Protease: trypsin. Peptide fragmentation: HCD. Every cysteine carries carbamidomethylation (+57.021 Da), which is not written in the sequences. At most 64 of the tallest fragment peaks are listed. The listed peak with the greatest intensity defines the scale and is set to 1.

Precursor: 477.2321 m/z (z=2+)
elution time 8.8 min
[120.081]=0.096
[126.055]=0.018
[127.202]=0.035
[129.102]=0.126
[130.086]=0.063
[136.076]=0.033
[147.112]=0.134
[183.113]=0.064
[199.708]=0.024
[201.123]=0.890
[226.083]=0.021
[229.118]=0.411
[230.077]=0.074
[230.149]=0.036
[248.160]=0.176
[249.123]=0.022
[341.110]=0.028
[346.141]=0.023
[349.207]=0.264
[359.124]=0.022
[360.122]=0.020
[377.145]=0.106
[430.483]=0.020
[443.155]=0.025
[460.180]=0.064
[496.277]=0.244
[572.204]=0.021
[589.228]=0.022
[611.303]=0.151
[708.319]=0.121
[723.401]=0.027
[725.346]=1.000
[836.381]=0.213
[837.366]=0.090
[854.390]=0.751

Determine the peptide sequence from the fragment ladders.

The neutral mass calculated from the precursor m/z 477.2321 and charge 2+ is 952.450 Da.

The y-ion series, read from the C-terminus, with a start of 19.018 (water plus a proton):
y1 147.112: +128.094 = K
y2 248.160: +101.048 = T
y3 349.207: +101.047 = T
y4 496.277: +147.070 = F
y5 611.303: +115.026 = D
y6 725.346: +114.043 = N
y7 854.390: +129.044 = E
End of the y ladder to MH+: 99.07 = V

VENDFTTK, calculated mass 952.450 Da, is the peptide that was matched.

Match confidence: secure, 99%
Explained peaks: [(120.081, "imm(F)"), (129.102, "y1-H2O+"), (130.086, "y1-NH3+"), (147.112, "y1+"), (201.123, "a2+"), (229.118, "b2+"), (230.077, "int. ND"), (230.149, "y2-H2O+"), (248.160, "y2+"), (249.123, "int. FT"), (349.207, "y3+"), (377.145, "int. NDF"), (496.277, "y4+"), (611.303, "y5+"), (708.319, "y6-NH3+"), (725.346, "y6+"), (836.381, "y7-H2O+"), (837.366, "y7-NH3+"), (854.390, "y7+")]